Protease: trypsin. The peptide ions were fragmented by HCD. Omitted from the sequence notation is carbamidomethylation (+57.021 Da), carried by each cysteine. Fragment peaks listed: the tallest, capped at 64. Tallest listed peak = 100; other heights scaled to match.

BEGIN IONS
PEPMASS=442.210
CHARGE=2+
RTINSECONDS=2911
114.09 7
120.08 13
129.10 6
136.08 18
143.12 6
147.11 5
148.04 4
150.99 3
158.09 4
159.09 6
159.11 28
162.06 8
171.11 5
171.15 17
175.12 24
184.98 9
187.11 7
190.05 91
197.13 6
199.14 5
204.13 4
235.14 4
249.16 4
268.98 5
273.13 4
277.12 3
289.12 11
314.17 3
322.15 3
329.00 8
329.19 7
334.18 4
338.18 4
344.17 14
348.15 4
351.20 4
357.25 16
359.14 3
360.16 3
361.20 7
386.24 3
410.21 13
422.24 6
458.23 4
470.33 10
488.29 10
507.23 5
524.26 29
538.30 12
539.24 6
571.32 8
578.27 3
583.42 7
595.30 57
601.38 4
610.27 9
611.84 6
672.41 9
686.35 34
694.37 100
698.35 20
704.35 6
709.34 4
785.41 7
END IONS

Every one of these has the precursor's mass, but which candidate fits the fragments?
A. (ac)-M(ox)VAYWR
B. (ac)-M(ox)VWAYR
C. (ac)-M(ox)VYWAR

Answer: A, (ac)-M(ox)VAYWR. Matched b and y ions per candidate: 8 for A, 6 for B and 5 for C.

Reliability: almost certain
Peak identities: y1 at 175.12, y2 at 361.20, y3 at 524.26, y4 at 595.30, y5 at 694.37, b1 at 190.05, b2 at 289.12, b3 at 360.16, y1-17 at 158.09, y2-17 at 344.17, y3-17 at 507.23, y4-17 at 578.27, a1 at 162.06, precursor-64(2+) at 410.21, VA-28 internal at 143.12, VA internal at 171.11, VAY internal at 334.18, immonium Y at 136.08, immonium W at 159.09